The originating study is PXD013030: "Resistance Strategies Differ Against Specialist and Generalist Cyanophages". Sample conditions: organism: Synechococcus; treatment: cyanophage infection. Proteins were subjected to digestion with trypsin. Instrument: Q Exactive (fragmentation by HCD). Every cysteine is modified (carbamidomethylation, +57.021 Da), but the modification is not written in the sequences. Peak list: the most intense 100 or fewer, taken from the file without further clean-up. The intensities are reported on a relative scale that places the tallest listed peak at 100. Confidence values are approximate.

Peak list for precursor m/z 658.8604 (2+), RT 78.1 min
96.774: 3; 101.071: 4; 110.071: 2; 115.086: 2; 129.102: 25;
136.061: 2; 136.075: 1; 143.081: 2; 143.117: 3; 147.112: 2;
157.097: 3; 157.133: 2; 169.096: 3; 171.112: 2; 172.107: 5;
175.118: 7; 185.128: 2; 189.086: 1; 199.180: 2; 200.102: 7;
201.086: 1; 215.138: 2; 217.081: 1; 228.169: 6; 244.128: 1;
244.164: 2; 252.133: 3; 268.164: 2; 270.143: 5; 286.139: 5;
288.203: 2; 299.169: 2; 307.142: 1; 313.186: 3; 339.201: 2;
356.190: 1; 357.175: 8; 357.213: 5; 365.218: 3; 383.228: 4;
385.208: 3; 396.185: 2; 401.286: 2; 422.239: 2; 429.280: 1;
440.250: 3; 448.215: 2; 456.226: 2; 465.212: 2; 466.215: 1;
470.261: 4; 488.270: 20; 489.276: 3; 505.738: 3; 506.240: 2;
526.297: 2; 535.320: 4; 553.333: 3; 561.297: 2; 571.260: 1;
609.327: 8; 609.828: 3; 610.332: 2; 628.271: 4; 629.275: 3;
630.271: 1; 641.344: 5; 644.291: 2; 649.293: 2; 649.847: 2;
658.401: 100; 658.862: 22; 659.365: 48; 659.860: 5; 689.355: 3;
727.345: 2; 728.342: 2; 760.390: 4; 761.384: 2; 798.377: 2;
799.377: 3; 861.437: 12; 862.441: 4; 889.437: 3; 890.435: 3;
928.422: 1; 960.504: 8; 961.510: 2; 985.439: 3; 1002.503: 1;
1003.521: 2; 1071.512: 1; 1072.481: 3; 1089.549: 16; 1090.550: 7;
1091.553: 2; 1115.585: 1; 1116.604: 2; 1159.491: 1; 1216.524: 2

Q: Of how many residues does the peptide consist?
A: It has 12 residues.

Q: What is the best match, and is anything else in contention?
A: VKEVTAQLSGER [99%]

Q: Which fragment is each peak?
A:
- 101.07: imm. Q
- 175.12: y1
- 228.17: b2
- 313.19: internal AQL
- 339.20: b3-H2O
- 357.21: b3
- 448.22: y4
- 470.26: b9-NH3²⁺
- 561.30: y5
- 609.33: y11²⁺
- 609.83: y11²⁺ M+1
- 610.33: y11²⁺ M+2
- 649.85: precursor-H2O²⁺
- 658.86: precursor²⁺
- 689.36: y6
- 760.39: y7
- 861.44: y8
- 862.44: y8 M+1
- 960.50: y9
- 961.51: y9 M+1
- 1089.55: y10
- 1090.55: y10 M+1
- 1091.55: y10 M+2